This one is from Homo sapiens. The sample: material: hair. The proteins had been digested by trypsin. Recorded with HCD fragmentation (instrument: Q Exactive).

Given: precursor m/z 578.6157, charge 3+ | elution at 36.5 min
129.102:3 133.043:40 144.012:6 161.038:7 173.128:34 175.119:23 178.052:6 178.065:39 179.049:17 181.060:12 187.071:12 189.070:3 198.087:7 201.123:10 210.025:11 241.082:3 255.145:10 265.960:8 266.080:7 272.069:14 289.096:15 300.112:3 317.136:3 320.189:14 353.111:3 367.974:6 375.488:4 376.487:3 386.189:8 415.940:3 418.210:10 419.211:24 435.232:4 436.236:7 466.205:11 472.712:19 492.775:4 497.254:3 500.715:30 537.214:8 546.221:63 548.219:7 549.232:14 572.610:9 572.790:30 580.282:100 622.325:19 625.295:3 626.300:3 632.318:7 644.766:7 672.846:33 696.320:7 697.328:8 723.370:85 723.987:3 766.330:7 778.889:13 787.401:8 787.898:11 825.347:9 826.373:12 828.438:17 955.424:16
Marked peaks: 175.119 y1, 632.318 y5, 828.438 y7, 492.775 y8(2+), 572.790 y9(2+), 622.325 y10(2+), 672.846 y11(2+), 723.370 y12(2+), 787.401 y13(2+), 289.096 b2, 255.145 y2-NH3, 778.889 y13-NH3(2+), 272.069 b2-NH3, 133.043 a1, 572.610 precursor-H2O(3+), 787.898 y13(2+) iso1
Plausible peptides:
- C(cam)QTTVC(cam)RPVTC(cam)VPR, confident, 99%
Molecular formula: C69H120N24O22S3
Monoisotopic mass: 1732.8171 Da
Explained intensity: 36%
Observed mass: 1732.825 Da
Peptide ends: one end was not made by the enzyme
Residues whose order the peaks leave open: P8-V9, T10-P13